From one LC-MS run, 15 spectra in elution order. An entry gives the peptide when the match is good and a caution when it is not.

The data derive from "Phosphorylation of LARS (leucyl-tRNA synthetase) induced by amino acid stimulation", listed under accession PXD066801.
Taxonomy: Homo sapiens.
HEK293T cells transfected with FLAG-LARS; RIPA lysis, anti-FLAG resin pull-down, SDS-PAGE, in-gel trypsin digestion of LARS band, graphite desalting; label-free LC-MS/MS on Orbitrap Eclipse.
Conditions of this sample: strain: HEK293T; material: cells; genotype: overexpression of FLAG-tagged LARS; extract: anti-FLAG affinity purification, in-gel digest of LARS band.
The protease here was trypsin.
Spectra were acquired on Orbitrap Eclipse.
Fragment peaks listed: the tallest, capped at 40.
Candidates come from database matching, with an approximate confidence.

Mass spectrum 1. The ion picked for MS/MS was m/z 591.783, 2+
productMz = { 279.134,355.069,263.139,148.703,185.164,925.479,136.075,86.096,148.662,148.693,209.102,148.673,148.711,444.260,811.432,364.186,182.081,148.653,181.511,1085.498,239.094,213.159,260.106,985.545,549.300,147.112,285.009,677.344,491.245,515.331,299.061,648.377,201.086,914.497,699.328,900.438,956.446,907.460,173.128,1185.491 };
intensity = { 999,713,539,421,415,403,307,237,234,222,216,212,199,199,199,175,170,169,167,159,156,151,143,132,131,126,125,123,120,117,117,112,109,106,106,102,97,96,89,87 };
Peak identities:
y(1) +Y	182.081
b(2) +AH	209.102
b(8)	900.438
y(8)-H2O	956.446
imm. Y	136.075
Match: AHPVFYQGTY
Probability: 0.60

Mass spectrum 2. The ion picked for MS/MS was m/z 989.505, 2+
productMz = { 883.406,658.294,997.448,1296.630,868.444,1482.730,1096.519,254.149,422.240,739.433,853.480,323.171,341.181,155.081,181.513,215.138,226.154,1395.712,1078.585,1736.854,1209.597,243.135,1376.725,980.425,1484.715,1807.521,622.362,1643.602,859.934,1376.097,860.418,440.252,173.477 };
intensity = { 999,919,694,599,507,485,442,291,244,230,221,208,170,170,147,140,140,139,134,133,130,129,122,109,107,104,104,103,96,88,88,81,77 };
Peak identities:
y(6)	658.294
y(8) +PQ	883.406
y(9) +N	997.448
y(10) +V	1096.519
y(11) +L	1209.597
y(12) +S	1296.630
y(13) +V	1395.712
y(14) +S	1482.730
y(17)^2 +PGV	868.444
b(2) +IE	243.135
y(9)-NH3	980.425
y(17)-NH3^2	859.934
b(11)-NH3	1078.585
a(2)	215.138
internal PG	155.081
internal PGV	254.149
internal PQP	323.171
internal PGVS	341.181
internal PGVSV	440.252
Match: IEPGVSVSLVNPQPSNGHF
Probability: 0.99
Modifications: none
Intensity explained: 77%
Species: Homo sapiens
Cleavage: one end was not made by the enzyme

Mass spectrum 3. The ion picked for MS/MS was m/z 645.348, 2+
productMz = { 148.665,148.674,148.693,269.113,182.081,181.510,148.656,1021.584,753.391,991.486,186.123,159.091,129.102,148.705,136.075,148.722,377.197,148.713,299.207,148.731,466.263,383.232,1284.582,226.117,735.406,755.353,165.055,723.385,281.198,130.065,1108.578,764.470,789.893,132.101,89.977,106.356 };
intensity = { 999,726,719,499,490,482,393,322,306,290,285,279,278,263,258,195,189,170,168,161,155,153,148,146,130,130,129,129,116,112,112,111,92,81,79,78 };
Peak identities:
y(1) +Y	182.081
y(2) +S	269.113
y(9)	991.486
b(2) +GK	186.123
b(3) +L	299.207
b(8)	764.470
b(10) +WA	1021.584
b(3)-H2O	281.198
internal PGPTL	466.263
imm. Y	136.075
imm. W	159.091
Match: GKLPGPTLWASY
Probability: 0.90
Modifications: none
Intensity explained: 32%
Species: Homo sapiens
Cleavage: one end was not made by the enzyme

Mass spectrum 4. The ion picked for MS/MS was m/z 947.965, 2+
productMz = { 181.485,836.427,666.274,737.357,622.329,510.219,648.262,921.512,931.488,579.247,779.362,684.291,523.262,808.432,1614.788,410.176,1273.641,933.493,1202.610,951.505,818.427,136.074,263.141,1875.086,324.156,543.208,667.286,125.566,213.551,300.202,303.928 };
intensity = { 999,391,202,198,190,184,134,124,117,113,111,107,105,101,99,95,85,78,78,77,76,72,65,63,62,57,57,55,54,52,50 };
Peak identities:
y(2) +IM	263.141
b(4)	410.176
b(5) +L	523.262
b(6) +V	622.329
b(7) +D	737.357
b(8) +V	836.427
b(9)-H2O	931.488
b(16)-H2O	1614.788
a(8)	808.432
internal PPE	324.156
internal PPEAD	510.219
Match: HSNALVDVLPPEADSSIM
Probability: 0.90
Modifications: none
Intensity explained: 38%
Species: Homo sapiens
Cleavage: one end was not made by the enzyme

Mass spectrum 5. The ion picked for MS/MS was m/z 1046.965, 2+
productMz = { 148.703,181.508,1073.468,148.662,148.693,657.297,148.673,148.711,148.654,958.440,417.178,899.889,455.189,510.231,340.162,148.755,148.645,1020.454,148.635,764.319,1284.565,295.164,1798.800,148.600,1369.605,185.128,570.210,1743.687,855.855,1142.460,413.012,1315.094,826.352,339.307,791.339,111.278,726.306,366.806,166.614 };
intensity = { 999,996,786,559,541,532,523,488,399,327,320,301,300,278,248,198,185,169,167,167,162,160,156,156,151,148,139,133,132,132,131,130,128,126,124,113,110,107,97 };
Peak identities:
y(2) +LY	295.164
y(9)	1020.454
b(5)	510.231
b(6) +F	657.297
b(9) +PGF	958.440
b(10) +D	1073.468
b(12) +PN	1284.565
b(14)^2 +QD	764.319
b(17)^2 +AEA	899.889
b(15)-NH3^2	791.339
b(16)-NH3^2	855.855
internal PNQ	340.162
internal DFPG	417.178
internal DPNQ	455.189
Match: GSIHDFPGFDPNQDAEALY
Probability: 0.90
Modifications: none
Intensity explained: 36%
Species: Homo sapiens
Cleavage: one end was not made by the enzyme

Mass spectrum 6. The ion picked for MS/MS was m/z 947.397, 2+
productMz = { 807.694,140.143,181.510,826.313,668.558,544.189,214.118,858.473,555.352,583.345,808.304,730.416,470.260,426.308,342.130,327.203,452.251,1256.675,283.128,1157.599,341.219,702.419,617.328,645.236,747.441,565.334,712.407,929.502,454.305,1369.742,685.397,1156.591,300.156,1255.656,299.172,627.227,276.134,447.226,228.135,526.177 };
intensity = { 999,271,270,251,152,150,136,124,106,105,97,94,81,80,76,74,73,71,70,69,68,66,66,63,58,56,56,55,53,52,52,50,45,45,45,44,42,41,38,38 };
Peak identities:
y(2) +TY	283.128
y(7)	826.313
b(2) +VN	214.118
b(3) +I	327.203
y(7)-H2O	808.304
Match: VNIAFNYDMPEDSDTY
Probability: 0.80

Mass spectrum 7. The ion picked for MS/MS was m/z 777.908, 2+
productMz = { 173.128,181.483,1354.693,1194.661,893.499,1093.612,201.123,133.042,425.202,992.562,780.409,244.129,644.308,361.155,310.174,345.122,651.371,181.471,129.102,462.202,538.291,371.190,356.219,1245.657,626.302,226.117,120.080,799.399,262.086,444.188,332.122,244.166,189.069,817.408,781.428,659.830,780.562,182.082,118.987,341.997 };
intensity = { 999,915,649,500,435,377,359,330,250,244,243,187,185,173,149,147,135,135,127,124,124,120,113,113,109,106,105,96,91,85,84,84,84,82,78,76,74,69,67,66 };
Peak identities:
y(1) +Y	182.082
y(2) +K	310.174
y(3) +D	425.202
y(4) +L	538.291
y(5) +L	651.371
y(6) +E	780.409
y(7) +L	893.499
y(8) +V	992.562
y(9) +T	1093.612
y(10) +T	1194.661
y(11) +C[Carbamidomethyl]	1354.693
b(2) +SI	201.123
b(3) +C[Carbamidomethyl]	361.155
b(4) +T	462.202
b(11)	1245.657
b(4)-H2O	444.188
b(6)-H2O	644.308
a(2)	173.128
internal DK	244.129
internal C[Carbamidomethyl]T	262.086
internal LEL	356.219
imm. C(cam)	133.042
Match: SIC[Carbamidomethyl]TTVLELLDKY
Probability: 0.99
Modifications: carbamidomethylation on C3
Intensity explained: 70%
Species: Homo sapiens
Cleavage: one end was not made by the enzyme

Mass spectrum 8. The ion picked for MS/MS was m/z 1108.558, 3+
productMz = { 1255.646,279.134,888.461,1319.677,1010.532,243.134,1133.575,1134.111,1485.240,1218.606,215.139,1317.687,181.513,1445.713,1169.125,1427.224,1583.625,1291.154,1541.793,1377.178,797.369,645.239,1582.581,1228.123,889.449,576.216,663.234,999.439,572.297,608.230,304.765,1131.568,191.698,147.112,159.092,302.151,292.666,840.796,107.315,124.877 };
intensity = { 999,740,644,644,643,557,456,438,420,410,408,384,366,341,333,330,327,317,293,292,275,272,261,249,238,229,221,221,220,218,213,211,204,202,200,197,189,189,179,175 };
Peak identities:
y(7)	888.461
y(9) +DK	1131.568
y(10) +S	1218.606
y(11) +V	1317.687
y(18)^2	1010.532
y(21)^2 +AFV	1169.125
y(27)^2	1427.224
b(2) +EI	243.134
b(5) +IDT	572.297
y(13)-NH3	1541.793
b(8)-H2O	797.369
a(2)	215.139
Match: EIIDTN[Deamidated]GAGDAFVGGFLSQLVSDKPLTEC[Carbamidomethyl]IR
Probability: 0.35
Other possibilities: EIIDTNGAGDAFVGGFLSQLVSDKPLTEC[Carbamidomethyl]IR selected as M+1 (confidence 0.20)

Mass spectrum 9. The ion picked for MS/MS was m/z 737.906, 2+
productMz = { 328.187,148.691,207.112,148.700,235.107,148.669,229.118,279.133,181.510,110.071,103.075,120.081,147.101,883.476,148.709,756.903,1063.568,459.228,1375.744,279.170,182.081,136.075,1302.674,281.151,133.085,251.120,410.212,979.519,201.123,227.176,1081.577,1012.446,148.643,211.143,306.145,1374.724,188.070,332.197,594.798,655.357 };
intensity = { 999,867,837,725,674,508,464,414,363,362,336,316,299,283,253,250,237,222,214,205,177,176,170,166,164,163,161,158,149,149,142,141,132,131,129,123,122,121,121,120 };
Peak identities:
y(1) +Y	182.081
y(2) +V	281.151
b(2) +LL	227.176
b(8)	883.476
b(10) +PT	1081.577
b(10)-H2O	1063.568
imm. Y	136.075
Match: LLAIEDIDPTLVY
Probability: 0.90
Modifications: none
Intensity explained: 11%
Species: Homo sapiens
Cleavage: one end was not made by the enzyme

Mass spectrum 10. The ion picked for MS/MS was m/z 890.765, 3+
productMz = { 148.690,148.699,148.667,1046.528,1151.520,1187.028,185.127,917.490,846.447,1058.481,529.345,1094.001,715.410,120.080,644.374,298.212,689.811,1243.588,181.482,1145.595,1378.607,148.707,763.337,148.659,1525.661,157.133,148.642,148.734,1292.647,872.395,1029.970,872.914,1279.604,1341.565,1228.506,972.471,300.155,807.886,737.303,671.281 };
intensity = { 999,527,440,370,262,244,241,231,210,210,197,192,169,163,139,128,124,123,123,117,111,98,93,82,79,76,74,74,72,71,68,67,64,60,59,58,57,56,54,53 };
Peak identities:
y(5)	529.345
y(6) +D	644.374
y(7) +A	715.410
y(8) +M	846.447
y(9) +A	917.490
y(10) +E	1046.528
y(11) +V	1145.595
y(12) +F	1292.647
y(15)^2 +D[Cation:Na]AN	807.886
y(16)^2 +E	872.395
y(18)^2 +TV	972.471
y(19)^2 +D	1029.970
y(20)^2 +G	1058.481
y(21)^2 +A	1094.001
y(22)^2 +D	1151.520
y(23)^2 +A	1187.028
y(24)^2 +L	1243.588
b(2) +LA	185.127
b(3) +L	298.212
b(14)	1378.607
b(15) +F	1525.661
a(2)	157.133
internal LAD	300.155
imm. F	120.080
Match: LALADAGDTVEDANFVEAMADAGILR and a sodium ion in place of a proton (+21.982 Da), position not fixed by the fragments
Probability: 0.90
Species: Homo sapiens

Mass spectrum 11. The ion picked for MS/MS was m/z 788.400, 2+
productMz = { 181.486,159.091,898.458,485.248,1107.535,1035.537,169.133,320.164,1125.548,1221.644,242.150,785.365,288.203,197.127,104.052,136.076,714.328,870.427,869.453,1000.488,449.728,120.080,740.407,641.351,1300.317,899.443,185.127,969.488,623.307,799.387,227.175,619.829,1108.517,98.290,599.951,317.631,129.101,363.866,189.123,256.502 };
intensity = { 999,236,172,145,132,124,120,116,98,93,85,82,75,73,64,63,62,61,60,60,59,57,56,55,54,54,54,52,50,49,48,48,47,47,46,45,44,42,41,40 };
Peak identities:
y(2) +GL	189.123
y(3) +M	320.164
b(2) +VP	197.127
b(7)	714.328
b(8) +A	785.365
b(9) +L	898.458
b(10) +A	969.488
b(12)-H2O	1125.548
a(2)	169.133
imm. M	104.052
Match: VPSTEAEALASSLMGL
Probability: 0.90
Modifications: none
Intensity explained: 23%
Species: Homo sapiens
Cleavage: one end was not made by the enzyme

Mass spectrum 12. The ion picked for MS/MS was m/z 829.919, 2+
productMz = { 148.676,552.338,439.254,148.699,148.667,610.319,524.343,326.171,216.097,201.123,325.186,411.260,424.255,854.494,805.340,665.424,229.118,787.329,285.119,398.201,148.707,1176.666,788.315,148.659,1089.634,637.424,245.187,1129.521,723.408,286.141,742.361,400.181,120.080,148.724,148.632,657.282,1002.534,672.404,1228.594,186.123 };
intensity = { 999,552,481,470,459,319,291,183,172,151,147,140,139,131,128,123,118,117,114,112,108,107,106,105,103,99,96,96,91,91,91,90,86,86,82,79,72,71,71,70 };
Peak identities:
y(2) +LI	245.187
y(8)	854.494
b(2) +NT	216.097
b(7)	805.340
b(10) +PLN	1129.521
b(11) +V	1228.594
b(3)-H2O	285.119
b(4)-H2O	398.201
b(6)-NH3	657.282
b(7)-H2O	787.329
b(7)-NH3	788.315
Match: NTSIEEMPLNVADLI
Probability: 0.90
Modifications: none
Intensity explained: 17%
Species: Homo sapiens
Cleavage: one end was not made by the enzyme

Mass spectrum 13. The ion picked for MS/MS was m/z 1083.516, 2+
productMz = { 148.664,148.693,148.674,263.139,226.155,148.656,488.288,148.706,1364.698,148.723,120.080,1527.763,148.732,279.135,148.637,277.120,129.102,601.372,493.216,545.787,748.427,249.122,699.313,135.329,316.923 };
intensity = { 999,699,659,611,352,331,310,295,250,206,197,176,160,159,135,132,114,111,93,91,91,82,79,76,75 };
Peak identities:
y(2) +PF	263.139
y(4) +PK	488.288
y(5) +I	601.372
y(12)	1364.698
y(13) +Y	1527.763
b(2) +EF	277.120
a(2)	249.122
internal MDVF	493.216
imm. F	120.080
Match: EFFSQYGDVMDVFIPKPF
Probability: 0.90
Modifications: none
Intensity explained: 30%
Species: Homo sapiens
Cleavage: one end was not made by the enzyme

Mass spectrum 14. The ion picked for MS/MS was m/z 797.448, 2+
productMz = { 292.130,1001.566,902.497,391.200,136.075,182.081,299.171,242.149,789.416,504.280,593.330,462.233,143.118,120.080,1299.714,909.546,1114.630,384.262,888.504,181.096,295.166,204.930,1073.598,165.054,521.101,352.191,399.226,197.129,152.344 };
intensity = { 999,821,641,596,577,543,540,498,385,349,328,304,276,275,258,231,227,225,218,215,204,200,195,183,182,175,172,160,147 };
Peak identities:
y(1) +Y	182.081
y(2) +L	295.166
y(3) +G	352.191
y(5) +LQ	593.330
b(2) +YQ	292.130
b(3) +V	391.200
b(4) +L	504.280
b(7) +LDG	789.416
b(8) +L	902.497
b(9) +V	1001.566
b(12) +LQG	1299.714
y(4)-H2O	462.233
y(10)-NH3	1073.598
internal LQ	242.149
internal LQG	299.171
internal LLDG	399.226
imm. Y	136.075
Match: YQVLLDGLVLQGLY
Probability: 0.99
Modifications: none
Intensity explained: 75%
Species: Homo sapiens
Cleavage: one end was not made by the enzyme

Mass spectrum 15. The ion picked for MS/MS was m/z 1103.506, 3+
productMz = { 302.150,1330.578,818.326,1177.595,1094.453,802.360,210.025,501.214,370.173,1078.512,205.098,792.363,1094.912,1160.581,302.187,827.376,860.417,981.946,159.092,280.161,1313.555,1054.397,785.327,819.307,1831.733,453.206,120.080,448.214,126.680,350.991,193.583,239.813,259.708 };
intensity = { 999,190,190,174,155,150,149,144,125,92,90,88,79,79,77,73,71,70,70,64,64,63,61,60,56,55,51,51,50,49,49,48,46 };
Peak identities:
y(1) +W	205.098
y(2) +P	302.150
y(7)	802.360
b(4)	448.214
b(8)	860.417
b(10) +AF	1078.512
b(11) +V	1177.595
y(7)-NH3	785.327
b(11)-NH3	1160.581
internal PSAN	370.173
internal PSANM	501.214
imm. F	120.080
imm. W	159.092
Match: IGYNPDTVAFVPISGWNGDNM[Oxidation]LEPSANMPW
Probability: 0.60